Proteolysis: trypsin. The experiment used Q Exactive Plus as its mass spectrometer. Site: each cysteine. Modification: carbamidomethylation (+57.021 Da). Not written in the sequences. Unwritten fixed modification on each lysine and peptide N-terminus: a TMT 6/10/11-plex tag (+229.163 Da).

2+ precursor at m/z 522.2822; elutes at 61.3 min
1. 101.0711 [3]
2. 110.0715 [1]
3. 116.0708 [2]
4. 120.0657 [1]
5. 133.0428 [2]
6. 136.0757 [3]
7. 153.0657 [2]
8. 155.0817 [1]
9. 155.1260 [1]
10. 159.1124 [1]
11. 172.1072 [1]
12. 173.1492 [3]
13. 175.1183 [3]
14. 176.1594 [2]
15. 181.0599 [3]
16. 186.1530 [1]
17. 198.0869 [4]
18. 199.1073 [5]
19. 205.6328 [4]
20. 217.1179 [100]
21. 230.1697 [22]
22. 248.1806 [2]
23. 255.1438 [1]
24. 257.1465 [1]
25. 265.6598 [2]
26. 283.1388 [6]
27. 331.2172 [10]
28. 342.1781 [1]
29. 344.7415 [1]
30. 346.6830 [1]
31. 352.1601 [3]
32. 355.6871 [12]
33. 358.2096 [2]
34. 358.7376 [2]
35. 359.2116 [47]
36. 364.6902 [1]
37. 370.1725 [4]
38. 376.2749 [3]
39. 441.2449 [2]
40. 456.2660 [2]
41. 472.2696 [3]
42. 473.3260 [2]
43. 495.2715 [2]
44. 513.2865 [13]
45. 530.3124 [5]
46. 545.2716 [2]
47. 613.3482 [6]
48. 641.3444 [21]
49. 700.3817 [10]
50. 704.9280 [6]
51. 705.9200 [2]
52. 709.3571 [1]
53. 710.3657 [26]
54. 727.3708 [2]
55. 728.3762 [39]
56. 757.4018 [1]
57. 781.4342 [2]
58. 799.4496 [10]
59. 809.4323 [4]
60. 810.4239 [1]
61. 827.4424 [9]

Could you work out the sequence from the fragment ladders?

The precursor has m/z 522.2822 and charge 2+, which gives a neutral mass of 1042.550 Da.

b ions, from the N-terminus, starting at a proton (1.007):
b1 359.2116: +358.2043 = E with the terminal +229.16
b2 456.2660: +97.0544 = P
b3 513.2865: +57.0205 = G
b4 641.3444: +128.0579 = Q
b5 728.3762: +87.0318 = S
b6 827.4424: +99.0662 = V
Step from the last b ion to MH+ less water: 198.10 = a gap that could be P + T

Together the steps give EPGQSV[198.10], with each open stretch written as its mass.

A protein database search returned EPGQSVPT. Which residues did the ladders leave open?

198.10 Da is PT, whose residues add up to 198.100.
Its calculated mass is 1042.550 Da, and the precursor gives 1042.550.

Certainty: secure, 99%
Annotation: y1 120.0657; y2 217.1179; b1 359.2116; b2 456.2660; b3 513.2865; b4 641.3444; b5 728.3762; b6 827.4424; y2-H2O 199.1073; b3-H2O 495.2715; b5-H2O 710.3657; b6-H2O 809.4323; b6-NH3 810.4239; a1 331.2172; a4 613.3482; a5 700.3817; a6 799.4496; int(PG) 155.0817; int(PGQ) 283.1388; int(PGQS) 370.1725; Q immonium 101.0711; cleaved tag 230.1697